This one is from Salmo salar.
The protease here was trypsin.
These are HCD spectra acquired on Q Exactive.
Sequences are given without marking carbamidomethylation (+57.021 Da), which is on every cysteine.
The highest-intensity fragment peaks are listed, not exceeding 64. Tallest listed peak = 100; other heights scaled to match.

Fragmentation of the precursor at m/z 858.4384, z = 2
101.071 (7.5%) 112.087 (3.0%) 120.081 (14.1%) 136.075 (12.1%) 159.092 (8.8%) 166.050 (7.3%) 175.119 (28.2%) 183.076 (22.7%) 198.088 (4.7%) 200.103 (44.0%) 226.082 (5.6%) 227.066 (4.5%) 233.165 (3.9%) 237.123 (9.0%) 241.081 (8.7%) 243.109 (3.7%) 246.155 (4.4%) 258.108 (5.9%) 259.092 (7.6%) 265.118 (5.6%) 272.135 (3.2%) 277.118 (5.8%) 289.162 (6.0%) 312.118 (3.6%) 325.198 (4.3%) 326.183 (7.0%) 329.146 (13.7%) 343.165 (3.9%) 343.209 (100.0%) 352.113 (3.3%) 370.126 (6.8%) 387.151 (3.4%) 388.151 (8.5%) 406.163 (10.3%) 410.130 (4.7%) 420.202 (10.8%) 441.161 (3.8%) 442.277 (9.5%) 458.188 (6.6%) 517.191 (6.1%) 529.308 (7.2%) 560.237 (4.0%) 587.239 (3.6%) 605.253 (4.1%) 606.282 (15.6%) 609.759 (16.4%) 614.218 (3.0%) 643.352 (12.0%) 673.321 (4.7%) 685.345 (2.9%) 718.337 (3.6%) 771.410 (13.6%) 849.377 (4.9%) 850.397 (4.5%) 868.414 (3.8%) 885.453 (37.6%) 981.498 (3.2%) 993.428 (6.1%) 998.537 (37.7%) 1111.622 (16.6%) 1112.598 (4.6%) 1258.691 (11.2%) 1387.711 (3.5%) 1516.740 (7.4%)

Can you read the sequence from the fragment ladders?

The neutral mass calculated from the precursor m/z 858.4384 and charge 2+ is 1714.862 Da.

y-ion series, C-terminus onward, starting at 19.018 (water plus a proton):
y1 175.119: +156.101 = R
y2 246.155: +71.036 = A
y3 343.209: +97.054 = P
y4 442.277: +99.068 = V
y5 529.308: +87.031 = S
y6 643.352: +114.044 = N
y7 771.410: +128.058 = Q
y8 885.453: +114.043 = N
y9 998.537: +113.084 = L/I
y10 1111.622: +113.085 = L/I
y11 1258.691: +147.069 = F
Mass difference, last y ion to MH+: 457.18 = an unread stretch

b ladder as read from the N-terminus, with a proton (1.007) as the base:
b2 200.103: +199.096 = a gap (could be A + Q, in either order)
b3 329.146: +129.043 = E
b4 458.188: +129.042 = E
b5 605.253: +147.065 = F
b6 718.337: +113.084 = L/I

Reading, N- to C-terminus: [199.096 Da]EEFLLNQNSVPAR (unresolved stretches are given as masses). Each L may be isoleucine.

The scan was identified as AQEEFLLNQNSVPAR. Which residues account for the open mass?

199.096: AQ, 199.096 by calculation
Peptide mass: 1714.864 Da (calculated).

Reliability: 99%
Fragment annotation: 101.071: immonium Q, 112.087: immonium R-NH3, 120.081: immonium F, 175.119: y1, 183.076: b2-NH3, 200.103: b2, 241.081: int EE-H2O, 243.109: int NQ, 246.155: y2, 258.108: int QE, 259.092: int EE, 277.118: int EF, 312.118: b3-NH3, 325.198: y3-H2O, 326.183: y3-NH3, 329.146: b3, 343.209: y3, 387.151: int QEE, 388.151: int EEF-H2O, 406.163: int EEF, 441.161: b4-NH3, 442.277: y4, 458.188: b4, 529.308: y5, 605.253: b5, 643.352: y6, 718.337: b6, 771.410: y7, 885.453: y8, 998.537: y9, 1111.622: y10, 1258.691: y11